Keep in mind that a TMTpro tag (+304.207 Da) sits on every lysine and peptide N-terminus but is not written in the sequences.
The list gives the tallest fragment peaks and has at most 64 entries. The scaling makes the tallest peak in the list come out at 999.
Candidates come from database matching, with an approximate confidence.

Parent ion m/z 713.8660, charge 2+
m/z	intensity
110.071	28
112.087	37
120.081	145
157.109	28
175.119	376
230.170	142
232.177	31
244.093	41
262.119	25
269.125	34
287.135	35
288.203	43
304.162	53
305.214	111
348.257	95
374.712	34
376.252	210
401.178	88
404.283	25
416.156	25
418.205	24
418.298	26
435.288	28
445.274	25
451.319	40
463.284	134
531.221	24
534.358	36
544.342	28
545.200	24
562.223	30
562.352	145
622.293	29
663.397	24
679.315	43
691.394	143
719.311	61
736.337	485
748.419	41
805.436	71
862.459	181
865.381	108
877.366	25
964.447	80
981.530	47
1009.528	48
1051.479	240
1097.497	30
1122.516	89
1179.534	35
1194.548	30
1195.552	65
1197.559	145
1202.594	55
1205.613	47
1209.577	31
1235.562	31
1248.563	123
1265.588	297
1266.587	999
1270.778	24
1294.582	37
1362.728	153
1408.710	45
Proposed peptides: {"ASVEGGGFNER": "confident"}
PTMs: only the fixed ones; Share of listed intensity explained: 54%; Measured neutral mass: 1425.717 Da; Residues whose order the peaks leave open: none
Fragment ions:
175.12	y1 +R
304.16	y2 +E
418.21	y3 +N
622.29	y5 +GF
679.32	y6 +G
736.34	y7 +G
865.38	y8 +E
964.45	y9 +V
1051.48	y10 +S
376.25	b1 +A
463.28	b2 +S
562.35	b3 +V
691.39	b4 +E
748.42	b5 +G
805.44	b6 +G
862.46	b7 +G
1009.53	b8 +F
157.11	y1-H2O
287.14	y2-NH3
401.18	y3-NH3
719.31	y7-NH3
445.27	b2-H2O
544.34	b3-H2O
348.26	a1
435.29	a2
534.36	a3
663.40	a4
981.53	a8
244.09	int NE
262.12	int FN
112.09	immonium R-NH3
120.08	immonium F
305.21	tag ion

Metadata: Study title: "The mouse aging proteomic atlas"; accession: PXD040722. The material is from Mus musculus. Conditions of this sample: strain: C57BL/6J; genotype: wild type; mixed in run: ages 6, 15, 24 and 30 months. The protein sample was treated with trypsin for digestion. For these measurements the instrument was Orbitrap Fusion Lumos.